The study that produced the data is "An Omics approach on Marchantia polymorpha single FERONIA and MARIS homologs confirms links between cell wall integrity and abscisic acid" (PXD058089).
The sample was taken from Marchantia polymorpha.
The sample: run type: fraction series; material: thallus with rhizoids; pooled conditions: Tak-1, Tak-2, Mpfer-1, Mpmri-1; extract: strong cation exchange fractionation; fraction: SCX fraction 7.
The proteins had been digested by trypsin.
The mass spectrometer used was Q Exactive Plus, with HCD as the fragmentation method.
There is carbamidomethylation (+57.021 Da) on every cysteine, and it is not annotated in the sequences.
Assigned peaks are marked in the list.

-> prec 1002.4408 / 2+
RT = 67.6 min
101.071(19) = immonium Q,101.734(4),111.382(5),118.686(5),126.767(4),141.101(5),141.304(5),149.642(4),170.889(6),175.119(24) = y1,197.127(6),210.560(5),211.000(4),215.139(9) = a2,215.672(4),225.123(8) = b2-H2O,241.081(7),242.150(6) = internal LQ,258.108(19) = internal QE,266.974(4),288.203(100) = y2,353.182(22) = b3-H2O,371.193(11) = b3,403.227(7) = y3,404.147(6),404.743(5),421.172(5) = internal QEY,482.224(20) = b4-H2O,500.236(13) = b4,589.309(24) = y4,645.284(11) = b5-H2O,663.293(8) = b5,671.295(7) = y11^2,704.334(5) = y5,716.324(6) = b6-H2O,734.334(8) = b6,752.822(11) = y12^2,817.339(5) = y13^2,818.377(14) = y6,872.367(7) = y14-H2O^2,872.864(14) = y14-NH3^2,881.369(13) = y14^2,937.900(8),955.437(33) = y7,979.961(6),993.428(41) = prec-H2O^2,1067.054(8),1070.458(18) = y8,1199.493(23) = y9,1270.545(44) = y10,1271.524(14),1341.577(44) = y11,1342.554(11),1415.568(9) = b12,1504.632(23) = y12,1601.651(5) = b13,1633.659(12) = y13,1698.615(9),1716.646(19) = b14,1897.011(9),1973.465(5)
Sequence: ELQEYAAEDHNDWDIR
P(correct): 99%
Elemental formula: C86H122N24O32 | Calculated mass: 2002.8657 Da | Precursor error: +0.7 ppm | Share of listed intensity explained: 82% | Bond coverage: 14 of 15 | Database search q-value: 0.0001 | Taxon: Marchantia polymorpha | Stretches of unproven order: E1-L2